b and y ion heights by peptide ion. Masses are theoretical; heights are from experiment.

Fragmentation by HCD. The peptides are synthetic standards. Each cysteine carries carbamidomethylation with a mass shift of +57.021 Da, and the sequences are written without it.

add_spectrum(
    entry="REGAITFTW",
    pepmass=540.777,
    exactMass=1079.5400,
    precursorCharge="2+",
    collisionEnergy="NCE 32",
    mz=np.array([205.097, 286.151, 306.145, 314.674, 414.210, 438.732, 453.213, 527.294, 628.341, 775.410, 876.457]),
    intensity=np.array([100, 2, 75, 3, 9, 9, 2, 37, 65, 100, 90]),
    annotation=["y1", "b2", "y2", "b6²⁺", "b4", "b8²⁺", "y3", "b5", "b6", "b7", "b8"]
)

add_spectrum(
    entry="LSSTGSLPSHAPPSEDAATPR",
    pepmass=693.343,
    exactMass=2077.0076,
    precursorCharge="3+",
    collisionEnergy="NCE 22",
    mz=np.array([201.123, 272.172, 373.219, 519.764, 520.754, 556.273, 630.321, 646.341, 660.333, 716.844, 773.386, 816.902, 845.413, 846.395, 853.405, 895.937, 903.929, 939.453, 943.448, 982.969, 1038.521, 1040.501]),
    intensity=np.array([72, 15, 13, 20, 78, 10, 19, 26, 27, 100, 35, 24, 58, 50, 24, 23, 15, 86, 24, 27, 31, 31]),
    annotation=["b2", "y2", "y3", "b11²⁺", "y10²⁺", "y11²⁺", "y6", "b7", "b14²⁺", "y14²⁺", "y15²⁺", "y16²⁺", "y17²⁺", "y8", "b18²⁺", "y18²⁺", "b19²⁺", "y19²⁺", "y9", "y20²⁺", "b11", "y10"]
)

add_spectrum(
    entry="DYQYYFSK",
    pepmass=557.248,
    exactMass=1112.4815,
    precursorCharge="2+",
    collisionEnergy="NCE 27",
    mz=np.array([147.113, 234.145, 272.642, 279.098, 381.213, 407.156, 418.203, 499.735, 544.277, 570.219, 707.340, 733.283, 835.398, 880.351, 998.462]),
    intensity=np.array([7, 24, 1, 32, 32, 21, 7, 5, 37, 6, 100, 2, 88, 1, 1]),
    annotation=["y1", "y2", "y4²⁺", "b2", "y3", "b3", "y6²⁺", "y7²⁺", "y4", "b4", "y5", "b5", "y6", "b6", "y7"]
)

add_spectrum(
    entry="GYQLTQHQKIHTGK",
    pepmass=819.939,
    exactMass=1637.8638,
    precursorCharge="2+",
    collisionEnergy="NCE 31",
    mz=np.array([147.113, 204.134, 221.092, 305.182, 349.151, 442.241, 462.235, 474.772, 555.325, 563.282, 589.325, 645.867, 667.852, 683.420, 691.341, 709.897, 718.376, 746.886, 791.428, 828.400, 948.537, 956.458, 1076.596, 1084.553, 1177.644, 1197.637, 1290.728, 1334.696]),
    intensity=np.array([11, 12, 29, 97, 100, 93, 20, 4, 30, 18, 22, 31, 33, 32, 7, 45, 44, 37, 9, 32, 62, 28, 23, 34, 67, 48, 36, 36]),
    annotation=["y1", "y2", "b2", "y3", "b3", "y4", "b4", "y8²⁺", "y5", "b5", "y10²⁺", "y11²⁺", "b11²⁺", "y6", "b6", "y12²⁺", "b12²⁺", "b13²⁺", "y13²⁺", "b7", "y8", "b8", "y9", "b9", "y10", "b10", "y11", "b11"]
)

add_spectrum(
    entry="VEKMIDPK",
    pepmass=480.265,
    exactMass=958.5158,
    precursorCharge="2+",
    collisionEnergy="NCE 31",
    mz=np.array([147.113, 229.118, 244.166, 357.213, 488.254, 601.338, 603.317, 716.365, 731.412, 860.455]),
    intensity=np.array([24, 6, 100, 4, 34, 3, 6, 21, 10, 3]),
    annotation=["y1", "b2", "y2", "b3", "b4", "b5", "y5", "b6", "y6", "y7"]
)

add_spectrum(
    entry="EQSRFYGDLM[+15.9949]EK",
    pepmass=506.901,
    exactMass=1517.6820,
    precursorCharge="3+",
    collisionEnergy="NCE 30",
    mz=np.array([147.113, 212.099, 258.108, 276.155, 423.191, 501.242, 536.275, 587.782, 631.298, 648.310, 651.302, 695.327, 708.323, 871.387, 1018.455]),
    intensity=np.array([16, 10, 5, 12, 21, 3, 36, 10, 100, 2, 20, 6, 97, 13, 3]),
    annotation=["y1", "y3²⁺", "b2", "y2", "y3", "b4", "y4", "y9²⁺", "y10²⁺", "b5", "y5", "y11²⁺", "y6", "y7", "y8"]
)

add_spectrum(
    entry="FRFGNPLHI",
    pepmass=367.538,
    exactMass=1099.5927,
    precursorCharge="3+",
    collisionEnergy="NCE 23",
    mz=np.array([132.102, 240.152, 254.637, 269.161, 304.177, 311.658, 360.185, 382.245, 451.245, 477.269, 479.298, 508.267, 593.341, 622.310, 832.446]),
    intensity=np.array([8, 87, 2, 46, 14, 10, 2, 19, 4, 6, 100, 99, 2, 52, 2]),
    annotation=["y1", "y4²⁺", "b4²⁺", "y2", "b2", "b5²⁺", "b6²⁺", "y3", "b3", "y8²⁺", "y4", "b4", "y5", "b5", "b7"]
)

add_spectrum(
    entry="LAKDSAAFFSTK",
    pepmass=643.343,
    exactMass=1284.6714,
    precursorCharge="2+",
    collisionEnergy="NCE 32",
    mz=np.array([147.113, 185.128, 248.160, 313.223, 335.193, 428.250, 482.261, 515.282, 551.282, 586.320, 586.801, 629.329, 657.357, 700.366, 771.404, 804.425, 858.436, 951.493, 973.463, 1038.526, 1101.557, 1139.573, 1172.595]),
    intensity=np.array([16, 13, 17, 4, 28, 16, 24, 3, 84, 4, 35, 21, 8, 22, 18, 7, 52, 2, 100, 2, 23, 1, 7]),
    annotation=["y1", "b2", "y2", "b3", "y3", "b4", "y4", "b5", "y10²⁺", "b6", "y11²⁺", "y5", "b7", "y6", "y7", "b8", "y8", "b9", "y9", "b10", "y10", "b11", "y11"]
)

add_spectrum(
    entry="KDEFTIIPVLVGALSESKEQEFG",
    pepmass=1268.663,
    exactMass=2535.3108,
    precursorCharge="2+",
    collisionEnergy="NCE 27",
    mz=np.array([244.129, 520.240, 621.288, 734.372, 824.378, 847.456, 1040.453, 1043.577, 1093.091, 1156.661, 1157.612, 1231.147, 1255.730, 1281.596, 1689.869]),
    intensity=np.array([3, 3, 6, 30, 5, 100, 7, 6, 8, 7, 18, 8, 16, 20, 8]),
    annotation=["b2", "b4", "b5", "b6", "y7", "b7", "y9", "b9", "b20²⁺", "b10", "b21²⁺", "b22²⁺", "b11", "y12", "y16"]
)

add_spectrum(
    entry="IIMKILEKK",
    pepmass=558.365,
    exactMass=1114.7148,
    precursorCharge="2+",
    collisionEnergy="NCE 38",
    mz=np.array([147.113, 227.175, 275.208, 358.216, 379.760, 404.250, 445.281, 485.312, 486.311, 501.823, 517.334, 599.395, 630.419, 712.479, 758.513, 841.522, 889.554, 969.617, 1002.638]),
    intensity=np.array([43, 100, 59, 7, 10, 30, 20, 4, 41, 15, 53, 24, 61, 6, 49, 2, 82, 1, 15]),
    annotation=["y1", "b2", "y2", "b3", "y6²⁺", "y3", "y7²⁺", "b8²⁺", "b4", "y8²⁺", "y4", "b5", "y5", "b6", "y6", "b7", "y7", "b8", "y8"]
)

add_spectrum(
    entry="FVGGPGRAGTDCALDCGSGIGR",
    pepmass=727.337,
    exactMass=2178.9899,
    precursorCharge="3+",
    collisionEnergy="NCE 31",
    mz=np.array([175.119, 232.140, 247.144, 402.246, 411.182, 489.278, 546.299, 706.330, 821.357, 910.412, 934.441, 938.923, 967.434, 1005.478, 1016.968, 1165.509, 1474.674]),
    intensity=np.array([16, 4, 14, 7, 3, 4, 16, 33, 24, 15, 12, 10, 100, 9, 9, 4, 3]),
    annotation=["y1", "y2", "b2", "y4", "y8²⁺", "y5", "y6", "y7", "y8", "y18²⁺", "y9", "y19²⁺", "y20²⁺", "y10", "y21²⁺", "y11", "b15"]
)

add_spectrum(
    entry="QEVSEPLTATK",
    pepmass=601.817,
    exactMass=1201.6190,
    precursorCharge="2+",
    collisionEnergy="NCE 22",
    mz=np.array([147.113, 248.160, 258.108, 315.695, 319.198, 357.177, 420.245, 423.732, 473.266, 630.382, 759.425, 846.457, 945.525]),
    intensity=np.array([8, 7, 32, 2, 7, 16, 9, 8, 15, 100, 16, 54, 28]),
    annotation=["y1", "y2", "b2", "y6²⁺", "y3", "b3", "y4", "y8²⁺", "y9²⁺", "y6", "y7", "y8", "y9"]
)

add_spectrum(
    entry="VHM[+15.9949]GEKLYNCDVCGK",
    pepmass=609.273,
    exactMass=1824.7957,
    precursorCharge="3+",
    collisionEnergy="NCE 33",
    mz=np.array([147.113, 204.134, 237.135, 364.165, 384.170, 406.210, 441.191, 463.233, 487.742, 570.234, 578.260, 628.792, 682.292, 693.313, 698.329, 721.824, 731.826, 738.291, 795.341, 811.413, 811.842, 852.334, 1015.397, 1128.481]),
    intensity=np.array([19, 35, 100, 56, 9, 6, 5, 29, 5, 11, 23, 7, 6, 3, 33, 26, 3, 34, 47, 5, 3, 42, 39, 14]),
    annotation=["y1", "y2", "b2", "y3", "b3", "b7²⁺", "b4", "y4", "b8²⁺", "b5", "y5", "y10²⁺", "b11²⁺", "y11²⁺", "b6", "y12²⁺", "b12²⁺", "y6", "y13²⁺", "b7", "b13²⁺", "y7", "y8", "y9"]
)

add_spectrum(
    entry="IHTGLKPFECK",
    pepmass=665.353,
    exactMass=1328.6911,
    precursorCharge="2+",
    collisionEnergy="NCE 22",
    mz=np.array([147.113, 251.150, 307.143, 352.198, 409.219, 436.186, 522.303, 540.281, 592.300, 608.811, 650.398, 680.307, 808.402, 894.520, 921.486, 978.508, 1023.562, 1079.555, 1183.593]),
    intensity=np.array([4, 84, 45, 24, 5, 3, 14, 23, 15, 58, 21, 39, 15, 3, 5, 27, 29, 100, 5]),
    annotation=["y1", "b2", "y2", "b3", "b4", "y3", "b5", "y9²⁺", "b10²⁺", "y10²⁺", "b6", "y5", "y6", "b8", "y7", "y8", "b9", "y9", "b10"]
)